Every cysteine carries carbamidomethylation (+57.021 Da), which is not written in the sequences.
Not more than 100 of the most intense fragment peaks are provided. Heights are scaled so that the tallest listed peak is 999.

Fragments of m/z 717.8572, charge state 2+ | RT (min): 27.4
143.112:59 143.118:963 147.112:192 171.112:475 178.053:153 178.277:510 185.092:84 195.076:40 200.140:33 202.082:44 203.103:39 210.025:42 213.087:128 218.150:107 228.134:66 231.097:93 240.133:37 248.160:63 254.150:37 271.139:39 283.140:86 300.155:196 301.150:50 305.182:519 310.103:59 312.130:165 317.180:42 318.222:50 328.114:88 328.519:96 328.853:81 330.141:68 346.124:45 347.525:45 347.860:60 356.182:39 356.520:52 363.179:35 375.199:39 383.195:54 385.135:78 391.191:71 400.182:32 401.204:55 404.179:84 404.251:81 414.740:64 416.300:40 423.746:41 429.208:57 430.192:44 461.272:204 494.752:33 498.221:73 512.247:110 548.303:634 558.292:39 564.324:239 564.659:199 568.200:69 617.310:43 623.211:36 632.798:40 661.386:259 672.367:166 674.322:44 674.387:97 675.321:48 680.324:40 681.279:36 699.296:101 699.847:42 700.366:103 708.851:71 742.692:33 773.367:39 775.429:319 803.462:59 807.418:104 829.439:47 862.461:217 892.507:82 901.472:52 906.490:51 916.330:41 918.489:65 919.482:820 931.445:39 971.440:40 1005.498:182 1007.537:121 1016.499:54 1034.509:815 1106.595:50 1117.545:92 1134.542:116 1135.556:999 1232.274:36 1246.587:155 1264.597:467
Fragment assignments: {"y12": 1135.556, "a2": 143.118, "y10": 919.482, "y11": 1034.509, "y6": 548.303, "y3": 305.182, "b2": 171.112, "y13": 1264.597, "y8": 775.429, "y7": 661.386, "y9": 862.461, "y5": 461.272, "b3": 300.155, "y1": 147.112, "y13-H2O": 1246.587, "ET-H2O internal": 213.087, "y2": 218.150, "ET internal": 231.097, "y12-H2O": 1117.545, "ETD-H2O internal": 328.114, "y4": 404.251, "b5-H2O": 498.221, "precursor-H2O++": 708.851, "NL internal": 228.134, "b4": 401.204, "b4-H2O": 383.195, "y11-H2O": 1016.499, "y10-H2O": 901.472, "ETD internal": 346.124, "SN internal": 202.082, "y13++": 632.798, "ET-CO internal": 203.103, "y2-H2O": 200.140}
Call: GIETDGSNLSGVSAK
Probability correct: 99%
Elemental formula: C58H99N17O25
Mass error: +0.0 ppm
Intensity explained: 62%
Bond coverage: 13 of 14
Precursor neutral mass: 1433.700 Da
Order not fixed by the main ion series: G1-I2

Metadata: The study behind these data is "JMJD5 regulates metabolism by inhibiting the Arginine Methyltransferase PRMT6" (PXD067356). The study covers Homo sapiens and Mus musculus. Sample conditions: genotype: JMJD5 wild type. Proteins were proteolysed with trypsin. Mass spectrometer Orbitrap Fusion Lumos, fragmentation HCD.